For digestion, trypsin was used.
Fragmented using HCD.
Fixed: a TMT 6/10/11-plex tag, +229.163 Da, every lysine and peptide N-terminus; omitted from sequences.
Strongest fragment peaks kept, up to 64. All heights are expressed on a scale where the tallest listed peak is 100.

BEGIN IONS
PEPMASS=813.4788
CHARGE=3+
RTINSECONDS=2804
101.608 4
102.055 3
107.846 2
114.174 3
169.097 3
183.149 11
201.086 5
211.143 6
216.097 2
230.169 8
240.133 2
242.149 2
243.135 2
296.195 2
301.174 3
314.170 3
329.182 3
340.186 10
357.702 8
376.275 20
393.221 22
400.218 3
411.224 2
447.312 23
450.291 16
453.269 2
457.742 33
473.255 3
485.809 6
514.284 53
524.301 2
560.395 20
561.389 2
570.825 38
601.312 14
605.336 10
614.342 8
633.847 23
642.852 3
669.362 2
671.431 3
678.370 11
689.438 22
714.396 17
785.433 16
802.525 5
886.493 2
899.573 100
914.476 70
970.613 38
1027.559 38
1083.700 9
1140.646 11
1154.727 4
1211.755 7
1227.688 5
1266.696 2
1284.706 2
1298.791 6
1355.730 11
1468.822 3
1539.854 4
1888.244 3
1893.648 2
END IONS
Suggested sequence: NEQIAELLSGAIAPIELAK, 90%
PTMs: only the fixed ones
Formula: C104[13C]8H190N24[15N]2O33
Mass error: -2.1 ppm
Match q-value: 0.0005
Precursor neutral mass: 2437.415 Da
Peak identities: {"Imm-E": 102.055, "internal-AP": 169.097, "internal-PI-CO": 183.149, "internal-AE": 201.086, "internal-PI": 211.143, "internal-SGA": 216.097, "tag ion": 230.169, "internal-QI": 242.149, "internal-EL": 243.135, "internal-IAE": 314.170, "internal-LSGA": 329.182, "internal-PIE": 340.186, "y1": 376.275, "internal-APIE": 411.224, "y2": 447.312, "y6²⁺": 450.291, "internal-PIEL": 453.269, "b2": 473.255, "y7²⁺": 485.809, "y3": 560.395, "b3": 601.312, "y4-H2O": 671.431, "y4": 689.438, "b4": 714.396, "b5": 785.433, "y5": 802.525, "y6": 899.573, "b6": 914.476, "y7": 970.613, "b7": 1027.559, "y8": 1083.700, "b8": 1140.646, "y9": 1154.727, "y10": 1211.755, "b10-H2O": 1266.696, "b10": 1284.706, "y11": 1298.791, "b11": 1355.730, "b12": 1468.822, "b13": 1539.854}